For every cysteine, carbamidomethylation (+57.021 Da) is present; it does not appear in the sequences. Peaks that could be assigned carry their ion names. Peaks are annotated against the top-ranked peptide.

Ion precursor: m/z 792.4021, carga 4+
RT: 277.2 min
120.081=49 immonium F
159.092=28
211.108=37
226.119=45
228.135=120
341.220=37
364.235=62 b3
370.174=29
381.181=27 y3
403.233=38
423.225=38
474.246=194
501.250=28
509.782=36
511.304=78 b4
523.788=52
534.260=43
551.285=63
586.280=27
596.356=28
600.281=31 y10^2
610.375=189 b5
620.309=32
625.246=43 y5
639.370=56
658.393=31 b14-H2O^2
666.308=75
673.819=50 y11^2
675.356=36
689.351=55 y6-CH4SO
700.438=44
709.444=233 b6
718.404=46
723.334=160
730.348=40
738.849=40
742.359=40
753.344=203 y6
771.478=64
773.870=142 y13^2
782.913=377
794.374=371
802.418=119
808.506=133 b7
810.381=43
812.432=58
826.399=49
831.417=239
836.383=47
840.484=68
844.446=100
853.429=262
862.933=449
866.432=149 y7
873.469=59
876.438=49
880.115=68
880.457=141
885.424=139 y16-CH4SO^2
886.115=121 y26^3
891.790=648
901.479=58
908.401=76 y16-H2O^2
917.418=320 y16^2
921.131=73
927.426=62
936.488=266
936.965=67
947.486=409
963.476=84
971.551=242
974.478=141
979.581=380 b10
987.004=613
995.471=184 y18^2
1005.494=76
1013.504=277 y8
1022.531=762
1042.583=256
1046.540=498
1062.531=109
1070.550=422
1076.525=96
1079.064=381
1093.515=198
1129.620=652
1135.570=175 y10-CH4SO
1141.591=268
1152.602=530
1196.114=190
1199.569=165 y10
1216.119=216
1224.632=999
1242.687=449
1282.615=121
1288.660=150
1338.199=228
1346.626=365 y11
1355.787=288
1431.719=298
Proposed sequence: LLHFVVVGGGPTGVESAAEFADFIKEDM[Oxidation]SK [firm]
PTMs: oxidation on M28
Theoretical neutral mass: 3165.5693 Da
Precursor error: +3.2 ppm
Backbone bonds with an ion: 16 of 29
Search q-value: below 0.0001
Protein match: NADH:ubiquinone reductase (non-electrogenic) (BN1205_082690, B9PTW2)
Protein's organism: Toxoplasma gondii
Neutral mass: 3165.579 Da
Order taken from the database: L1-H3, P11-T12, G13-V14, E15-A17, A18-E19, A21-D22, E26-D27, M28-K30

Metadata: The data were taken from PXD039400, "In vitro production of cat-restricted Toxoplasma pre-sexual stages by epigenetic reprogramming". Species in the dataset: Homo sapiens and Toxoplasma gondii RH. Infected human fibroblasts were lysed in cell lysis buffer. Proteins were stacked on a NuPAGE gel and digested in-gel with trypsin. NanoLC-MS/MS used a 200 cm µPAC column, a 360-min gradient and a Q Exactive HF. The sample: strain: RH AP2XII-1 mAID / AP2XI-2 mAID; material: infected human foreskin fibroblast cells; genotype: AP2XII-1 and AP2XI-2 conditional double knockdown (auxin-inducible degron); treatment: indole-3-acetic acid (AP2 depletion); time: 48 h; medium: DMEM with 10% fetal bovine serum. Peptides were produced with trypsin as the protease. Instrument for these spectra: Q Exactive HF.